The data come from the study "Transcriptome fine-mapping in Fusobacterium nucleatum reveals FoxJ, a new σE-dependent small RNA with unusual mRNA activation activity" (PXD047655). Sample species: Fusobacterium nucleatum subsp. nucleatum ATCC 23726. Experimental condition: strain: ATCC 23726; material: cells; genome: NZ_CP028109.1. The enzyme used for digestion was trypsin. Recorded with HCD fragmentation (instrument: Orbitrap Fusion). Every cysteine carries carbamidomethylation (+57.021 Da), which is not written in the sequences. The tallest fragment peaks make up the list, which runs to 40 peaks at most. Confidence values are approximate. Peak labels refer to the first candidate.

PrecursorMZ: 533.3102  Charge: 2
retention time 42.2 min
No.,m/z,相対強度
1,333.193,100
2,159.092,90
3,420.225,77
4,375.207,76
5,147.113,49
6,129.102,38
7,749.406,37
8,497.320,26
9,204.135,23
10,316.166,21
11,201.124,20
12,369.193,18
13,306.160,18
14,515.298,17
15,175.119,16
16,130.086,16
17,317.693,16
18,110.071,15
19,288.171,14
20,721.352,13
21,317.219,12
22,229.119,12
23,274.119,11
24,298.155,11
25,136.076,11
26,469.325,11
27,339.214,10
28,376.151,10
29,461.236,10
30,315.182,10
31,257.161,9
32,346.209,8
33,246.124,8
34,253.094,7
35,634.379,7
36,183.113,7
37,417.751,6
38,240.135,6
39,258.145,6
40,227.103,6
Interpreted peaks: b(7)^2+ = 375.207, y(1) = 147.113, y(1)-H2O = 129.102, b(7) = 749.406, b(5) = 497.320, y(2) = 204.135, y(1)-NH3 = 130.086, b(6)^2+ = 317.693, imm(H) = 110.071, y(3) = 317.219, a(5) = 469.325, b(6) = 634.379
Likeliest peptide: RGGLLHDIGK
Chance of being right: 99%
Other contenders: none found
Modifications: none | Theoretical neutral mass: 1064.6091 Da | Share of listed intensity explained: 37% | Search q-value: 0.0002 | Protein match: Ribonuclease Y (rny, Q8RHT2) | Species: Fusobacterium nucleatum | Order taken from the database: R1-L5